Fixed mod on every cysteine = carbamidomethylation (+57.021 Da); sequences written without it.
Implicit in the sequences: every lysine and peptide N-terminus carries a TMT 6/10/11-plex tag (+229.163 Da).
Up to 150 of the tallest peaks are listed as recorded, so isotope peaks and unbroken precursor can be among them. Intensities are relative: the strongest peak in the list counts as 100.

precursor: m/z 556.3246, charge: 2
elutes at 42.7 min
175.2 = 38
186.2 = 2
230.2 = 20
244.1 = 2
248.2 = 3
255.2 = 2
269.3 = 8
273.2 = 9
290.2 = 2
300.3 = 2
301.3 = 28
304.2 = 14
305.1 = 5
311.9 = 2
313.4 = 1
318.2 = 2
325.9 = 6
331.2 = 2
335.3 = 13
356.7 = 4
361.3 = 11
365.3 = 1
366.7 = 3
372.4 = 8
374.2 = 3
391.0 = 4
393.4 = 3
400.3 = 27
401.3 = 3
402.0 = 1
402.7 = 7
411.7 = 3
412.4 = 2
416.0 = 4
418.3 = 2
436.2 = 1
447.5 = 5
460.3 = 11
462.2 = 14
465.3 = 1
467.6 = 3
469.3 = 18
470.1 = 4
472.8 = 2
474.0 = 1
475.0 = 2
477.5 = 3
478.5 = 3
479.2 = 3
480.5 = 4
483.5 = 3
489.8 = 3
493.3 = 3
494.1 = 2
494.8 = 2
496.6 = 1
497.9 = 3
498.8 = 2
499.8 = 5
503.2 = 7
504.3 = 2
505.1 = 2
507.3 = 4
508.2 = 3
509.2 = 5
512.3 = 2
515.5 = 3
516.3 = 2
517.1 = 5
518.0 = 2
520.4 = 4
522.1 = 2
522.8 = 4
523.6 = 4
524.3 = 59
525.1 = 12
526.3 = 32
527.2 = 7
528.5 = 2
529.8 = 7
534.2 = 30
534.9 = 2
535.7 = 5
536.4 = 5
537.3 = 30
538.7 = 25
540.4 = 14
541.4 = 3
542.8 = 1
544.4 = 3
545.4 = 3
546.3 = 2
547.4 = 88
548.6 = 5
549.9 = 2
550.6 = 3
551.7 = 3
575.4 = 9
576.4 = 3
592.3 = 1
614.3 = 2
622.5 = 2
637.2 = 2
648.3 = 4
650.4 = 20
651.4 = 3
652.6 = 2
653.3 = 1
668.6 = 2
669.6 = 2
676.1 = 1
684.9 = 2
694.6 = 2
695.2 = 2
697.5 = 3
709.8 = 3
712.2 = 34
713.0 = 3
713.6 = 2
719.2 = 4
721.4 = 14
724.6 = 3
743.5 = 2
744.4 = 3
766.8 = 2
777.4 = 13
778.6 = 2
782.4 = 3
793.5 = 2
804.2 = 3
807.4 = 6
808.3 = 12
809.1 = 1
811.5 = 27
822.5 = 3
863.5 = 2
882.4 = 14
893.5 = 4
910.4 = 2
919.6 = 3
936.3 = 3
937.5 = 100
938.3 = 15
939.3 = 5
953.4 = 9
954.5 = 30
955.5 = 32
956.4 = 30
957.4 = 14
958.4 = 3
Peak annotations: 175.2 is y1; 462.2 is y4; 575.4 is y5; 712.2 is y6; 811.5 is y7; 301.3 is b1; 400.3 is b2; 537.3 is b3; 650.4 is b4; 721.4 is b5; 361.3 is b5++; 822.5 is b6; 937.5 is b7; 469.3 is b7++; 919.6 is b7-H2O; 273.2 is a1; 372.4 is a2; 547.4 is p-H2O++; 401.3 is b2 M+1; 576.4 is y5 M+1; 651.4 is b4 M+1; 938.3 is b7 M+1
Shortlist:
1. AVHLATDR	confident
Modifications: only the fixed ones; Molecular formula: C45[13C]4H83N14[15N]O14; Theoretical neutral mass: 1110.6348 Da; Protein match: non-specific serine/threonine protein kinase (PAPYR_11233, A0ABQ8U487); Species: Paratrimastix pyriformis; Measured neutral mass: 1110.635 Da

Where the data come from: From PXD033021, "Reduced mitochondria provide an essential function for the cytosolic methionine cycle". Species: Paratrimastix pyriformis. Experimental condition: material: cells; tmt channels: differential centrifugation subcellular fractions (LOPIT). Protease for the digest: trypsin. MS instrument: Orbitrap Fusion | fragmentation: CID. Fragments were measured at unit resolution, so match them within 0.5 m/z.